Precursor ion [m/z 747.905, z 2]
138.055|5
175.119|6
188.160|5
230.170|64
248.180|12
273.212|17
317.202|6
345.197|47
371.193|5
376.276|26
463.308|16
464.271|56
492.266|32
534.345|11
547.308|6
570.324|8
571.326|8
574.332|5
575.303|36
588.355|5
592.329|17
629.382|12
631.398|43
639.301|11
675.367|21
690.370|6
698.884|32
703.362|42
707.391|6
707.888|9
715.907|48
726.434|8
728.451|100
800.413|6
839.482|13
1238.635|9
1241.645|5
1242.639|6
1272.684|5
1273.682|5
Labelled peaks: y1 +K[TMT6plex] 376.276, y2 +S 463.308, y3 +A 534.345, y4 +P 631.398, y5 +P 728.451, b1 +[TMT6plex]-D 345.197, b2 +F 492.266, b3 +M[Oxidation] 639.301, y6-NH3 839.482, b3-CH4SO 575.303, b4-CH4SO 703.362, b5-CH4SO 800.413, a1 317.202, a2 464.271, p-CH4SO++ 715.907, cleaved tag 230.170
Likeliest peptide: [TMT6plex]-DFM[Oxidation]QPPASK[TMT6plex] (confidence 0.99)
PTMs: a TMT 6/10/11-plex tag on the N-terminus, oxidation on M3 and a TMT 6/10/11-plex tag on K9; Molecular formula: C61[13C]8H109N13[15N]2O19S; Theoretical neutral mass: 1493.7954 Da; Share of listed intensity explained: 71%

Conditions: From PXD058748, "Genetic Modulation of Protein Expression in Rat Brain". The sample derives from Rattus norvegicus. Sample conditions: material: whole brain. enzyme=trypsin. Acquisition: HCD on Orbitrap Fusion.